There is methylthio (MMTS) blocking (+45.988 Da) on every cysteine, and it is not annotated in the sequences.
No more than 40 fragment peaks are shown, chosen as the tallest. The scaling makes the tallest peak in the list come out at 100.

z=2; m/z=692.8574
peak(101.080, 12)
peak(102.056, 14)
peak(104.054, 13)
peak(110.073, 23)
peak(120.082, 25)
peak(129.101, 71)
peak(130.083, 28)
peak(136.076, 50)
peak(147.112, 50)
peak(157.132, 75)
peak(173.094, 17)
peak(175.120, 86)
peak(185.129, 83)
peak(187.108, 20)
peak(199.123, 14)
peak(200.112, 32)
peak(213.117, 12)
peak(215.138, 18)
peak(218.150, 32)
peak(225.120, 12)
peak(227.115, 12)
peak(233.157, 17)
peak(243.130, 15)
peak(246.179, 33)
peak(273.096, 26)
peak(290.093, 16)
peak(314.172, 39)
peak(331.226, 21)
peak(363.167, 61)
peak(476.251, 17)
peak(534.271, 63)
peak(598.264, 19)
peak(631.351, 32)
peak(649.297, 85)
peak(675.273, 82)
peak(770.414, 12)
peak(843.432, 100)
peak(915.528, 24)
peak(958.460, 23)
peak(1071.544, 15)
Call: ALEIDPDNRDVK (99%)
Theoretical neutral mass: 1383.6994 Da; Precursor mass error: +0.6 ppm; Explained intensity: 38%; Backbone bonds with an ion: 7 of 11; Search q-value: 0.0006; Measured neutral mass: 1383.700 Da
Peak annotations: 102.06 E immonium, 129.10 y1-18, 147.11 y1, 157.13 a2, 185.13 b2, 246.18 y2, 314.17 b3, 631.35 y5, 843.43 y7, 958.46 y8, 1071.54 y9

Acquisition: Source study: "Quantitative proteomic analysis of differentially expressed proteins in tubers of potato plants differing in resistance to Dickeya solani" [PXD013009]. The sample was prepared from Solanum tuberosum. Sample details: material: tuber tissue. The proteins were cleaved with trypsin. Spectra were acquired on Q Exactive.